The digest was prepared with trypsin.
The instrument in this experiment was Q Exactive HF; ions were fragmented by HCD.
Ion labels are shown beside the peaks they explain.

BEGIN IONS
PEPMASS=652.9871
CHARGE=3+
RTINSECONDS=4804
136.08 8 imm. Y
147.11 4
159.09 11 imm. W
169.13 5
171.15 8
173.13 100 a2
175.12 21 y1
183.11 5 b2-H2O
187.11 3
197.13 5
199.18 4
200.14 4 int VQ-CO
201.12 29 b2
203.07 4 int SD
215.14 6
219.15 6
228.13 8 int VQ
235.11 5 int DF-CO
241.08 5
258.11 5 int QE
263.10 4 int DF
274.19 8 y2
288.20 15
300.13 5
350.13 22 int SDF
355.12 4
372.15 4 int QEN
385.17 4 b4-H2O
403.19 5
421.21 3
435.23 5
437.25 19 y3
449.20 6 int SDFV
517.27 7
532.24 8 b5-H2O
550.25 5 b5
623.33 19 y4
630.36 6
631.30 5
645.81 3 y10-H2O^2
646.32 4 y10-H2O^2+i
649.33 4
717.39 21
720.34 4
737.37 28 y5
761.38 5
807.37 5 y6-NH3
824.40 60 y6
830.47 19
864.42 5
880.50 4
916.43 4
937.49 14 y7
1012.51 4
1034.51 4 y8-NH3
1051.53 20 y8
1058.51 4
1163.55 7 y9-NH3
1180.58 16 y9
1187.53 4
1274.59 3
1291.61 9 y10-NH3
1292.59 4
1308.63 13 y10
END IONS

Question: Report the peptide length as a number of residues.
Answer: Its length is 16 residues.

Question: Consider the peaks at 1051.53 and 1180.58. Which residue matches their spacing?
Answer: Gap: 129.05 | Match: glutamate (E) | Residue mass: 129.04

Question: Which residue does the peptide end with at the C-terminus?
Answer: Arginine (R).

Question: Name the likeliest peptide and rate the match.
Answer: SISDFVQENLSNWYVR 0.99

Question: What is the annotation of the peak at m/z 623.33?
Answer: What appears at m/z 623.33 is y4, namely the last 4 residues (WYVR), charge 1+.

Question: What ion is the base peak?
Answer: m/z 173.13: a2, the first 2 residues (SI), charge 1+, minus CO.

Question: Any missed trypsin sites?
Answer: There are none.